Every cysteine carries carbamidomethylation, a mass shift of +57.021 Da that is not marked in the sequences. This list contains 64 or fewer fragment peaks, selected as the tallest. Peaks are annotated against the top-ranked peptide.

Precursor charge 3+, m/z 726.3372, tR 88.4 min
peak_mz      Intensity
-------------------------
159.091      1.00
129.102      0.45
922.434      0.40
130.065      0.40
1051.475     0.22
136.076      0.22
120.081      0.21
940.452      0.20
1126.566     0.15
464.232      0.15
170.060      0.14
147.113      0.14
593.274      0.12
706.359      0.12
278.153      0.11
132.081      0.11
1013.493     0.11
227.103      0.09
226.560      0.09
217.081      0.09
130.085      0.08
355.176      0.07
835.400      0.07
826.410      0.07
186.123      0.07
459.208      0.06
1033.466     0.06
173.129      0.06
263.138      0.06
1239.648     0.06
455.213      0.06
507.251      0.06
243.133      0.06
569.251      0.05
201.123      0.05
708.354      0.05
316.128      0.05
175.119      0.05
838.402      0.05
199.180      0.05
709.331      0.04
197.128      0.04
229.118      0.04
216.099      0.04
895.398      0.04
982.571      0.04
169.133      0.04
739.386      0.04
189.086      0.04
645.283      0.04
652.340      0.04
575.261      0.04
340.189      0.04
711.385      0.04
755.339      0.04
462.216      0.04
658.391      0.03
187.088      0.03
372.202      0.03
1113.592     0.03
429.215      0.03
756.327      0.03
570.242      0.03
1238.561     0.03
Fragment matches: 129.102 = y1-H2O, 130.085 = y1-NH3, 147.113 = y1, 159.091 = imm. W, 186.123 = int(GK), 189.086 = int(ES-CO), 201.123 = int(ID-CO), 217.081 = int(ES), 227.103 = int(PE), 229.118 = int(ID), 243.133 = int(EI), 278.153 = y2, 316.128 = int(WE), 340.189 = int(PEI), 355.176 = b3-NH3, 372.202 = b3, 429.215 = int(IEW), 455.213 = int(PEID), 459.208 = int(ESEI), 462.216 = b8-NH3^2, 464.232 = y3, 575.261 = y4-H2O, 593.274 = y4, 706.359 = y5, 711.385 = b6, 755.339 = int(PEIDNW), 826.410 = b7, 835.400 = y6, 922.434 = y7, 940.452 = b8, 1033.466 = y8-H2O, 1051.475 = y8
Proposed peptide: WGKPEIDNWESEIEWMK (prob. 99%)
Molecular formula: C100H141N23O30S
Monoisotopic mass: 2175.9935 Da
Cleavages seen: 12 of 16
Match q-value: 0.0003
Protein match: CotH protein (Ferpe_1819, H9UEC7)
Species: Fervidobacterium pennivorans
Measured neutral mass: 2175.990 Da
Order taken from the database: W1-K3, P4-I6

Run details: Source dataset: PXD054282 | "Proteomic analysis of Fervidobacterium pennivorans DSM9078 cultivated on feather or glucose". The sample material stems from Fervidobacterium pennivorans DSM 9078. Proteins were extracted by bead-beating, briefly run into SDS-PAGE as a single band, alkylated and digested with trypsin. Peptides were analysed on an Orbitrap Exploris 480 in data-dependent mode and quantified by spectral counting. Proteins were proteolysed with trypsin. The mass spectrometer was Orbitrap Exploris 480.